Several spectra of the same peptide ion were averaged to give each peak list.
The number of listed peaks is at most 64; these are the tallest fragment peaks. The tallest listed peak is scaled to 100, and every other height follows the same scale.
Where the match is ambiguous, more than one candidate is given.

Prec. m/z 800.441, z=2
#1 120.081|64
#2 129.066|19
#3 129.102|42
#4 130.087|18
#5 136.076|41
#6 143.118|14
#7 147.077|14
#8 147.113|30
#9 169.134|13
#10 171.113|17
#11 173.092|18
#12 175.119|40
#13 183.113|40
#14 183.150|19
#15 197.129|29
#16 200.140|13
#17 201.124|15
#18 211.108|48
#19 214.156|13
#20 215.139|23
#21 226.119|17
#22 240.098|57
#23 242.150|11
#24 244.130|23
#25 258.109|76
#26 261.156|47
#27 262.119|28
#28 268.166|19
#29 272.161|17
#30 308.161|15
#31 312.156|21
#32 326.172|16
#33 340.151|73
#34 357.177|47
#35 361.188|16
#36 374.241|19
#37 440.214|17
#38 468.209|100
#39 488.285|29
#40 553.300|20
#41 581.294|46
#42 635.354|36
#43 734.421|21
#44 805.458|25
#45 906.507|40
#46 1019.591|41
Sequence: Q(-17.03)VEQILTAVFNINK - 0.99
Formula: C73H118N18O22
Monoisotopic mass: 1598.8668 Da
Explained intensity: 83%
Cleavages seen: 12 of 13
From protein: ATP-dependent RNA helicase HrpA (hrpA, P43329)
Protein positions: 1155-1168
Species: Escherichia coli
Assignments:
#1 120.081|64 "Imm-F"
#2 129.066|19 "?"
#3 129.102|42 "y1-H2O"
#4 130.087|18 "y1-NH3"
#5 136.076|41 "?"
#6 143.118|14 "internal-AV-CO"
#7 147.077|14 "?"
#8 147.113|30 "y1"
#9 169.134|13 "?"
#10 171.113|17 "internal-AV"
#11 173.092|18 "internal-TA"
#12 175.119|40 "?"
#13 183.113|40 "a2"
#14 183.150|19 "?"
#15 197.129|29 "internal-LT-H2O"
#16 200.140|13 "?"
#17 201.124|15 "?"
#18 211.108|48 "b2"
#19 214.156|13 "internal-QI-CO"
#20 215.139|23 "internal-LT"
#21 226.119|17 "?"
#22 240.098|57 "internal-EQ-H2O"
#23 242.150|11 "internal-QI"
#24 244.130|23 "y2-NH3"
#25 258.109|76 "internal-EQ"
#26 261.156|47 "y2"
#27 262.119|28 "internal-FN"
#28 268.166|19 "?"
#29 272.161|17 "internal-TAV"
#30 308.161|15 "?"
#31 312.156|21 "a3"
#32 326.172|16 "?"
#33 340.151|73 "b3"
#34 357.177|47 "internal-VEQ"
#35 361.188|16 "internal-VFN"
#36 374.241|19 "y3"
#37 440.214|17 "a4"
#38 468.209|100 "b4"
#39 488.285|29 "y4"
#40 553.300|20 "a5"
#41 581.294|46 "b5"
#42 635.354|36 "y5"
#43 734.421|21 "y6"
#44 805.458|25 "y7"
#45 906.507|40 "y8"
#46 1019.591|41 "y9"

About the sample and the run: The sample material stems from Escherichia coli. Precursors were fragmented using HCD.